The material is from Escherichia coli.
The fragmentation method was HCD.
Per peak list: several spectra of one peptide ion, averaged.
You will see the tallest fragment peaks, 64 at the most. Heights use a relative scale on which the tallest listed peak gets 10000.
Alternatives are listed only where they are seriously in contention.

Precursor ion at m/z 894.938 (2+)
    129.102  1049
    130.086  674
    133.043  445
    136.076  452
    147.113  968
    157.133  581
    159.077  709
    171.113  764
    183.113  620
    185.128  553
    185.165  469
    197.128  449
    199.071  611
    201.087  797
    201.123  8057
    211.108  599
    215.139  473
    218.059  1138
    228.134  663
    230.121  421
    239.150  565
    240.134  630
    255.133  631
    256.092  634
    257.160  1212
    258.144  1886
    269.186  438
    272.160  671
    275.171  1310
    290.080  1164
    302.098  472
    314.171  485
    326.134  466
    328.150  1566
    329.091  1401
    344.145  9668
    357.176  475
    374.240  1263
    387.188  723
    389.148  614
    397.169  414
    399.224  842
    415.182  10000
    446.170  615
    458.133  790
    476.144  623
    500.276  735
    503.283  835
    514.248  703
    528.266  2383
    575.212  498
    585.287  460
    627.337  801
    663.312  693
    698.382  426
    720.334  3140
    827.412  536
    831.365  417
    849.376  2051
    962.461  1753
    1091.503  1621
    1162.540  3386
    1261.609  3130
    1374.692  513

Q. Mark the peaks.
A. 415.182 b4; 344.145 b3; 201.123 a2; 1162.540 y10; 720.334 y6; 1261.609 y11; 528.266 b5; 849.376 y7; 258.144 y2-NH3; 962.461 y8; 1091.503 y9; 275.171 y2; 374.240 y3; 257.160 y2-H2O; 290.080 internal-C[+57.0215]E; 218.059 internal-GC[+57.0215]; 129.102 y1-H2O; 147.113 y1; 399.224 internal-DAIV; 503.283 y4; 627.337 b6; 201.087 internal-AE; 171.113 internal-VA; 500.276 a5; 387.188 a4; 663.312 y5; 130.086 y1-NH3; 228.134 internal-VQ; 476.144 internal-EGC[+57.0215]E; 446.170 internal-GC[+57.0215]EV; 389.148 internal-C[+57.0215]EV; 211.108 b2-H2O; 157.133 internal-AI-CO; 185.128 internal-AI; 827.412 b8; 1374.692 y12; 314.171 internal-AEI; 357.176 internal-EVQ; 326.134 b3-H2O; 133.043 imm. C(cam); 831.365 y7-H2O; 397.169 b4-H2O

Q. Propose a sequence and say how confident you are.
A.
1) DIDAIVAEIEGC[+57.0215]EVQK - confident, 99%

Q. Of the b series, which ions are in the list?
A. b3, b4, b5, b6 and b8.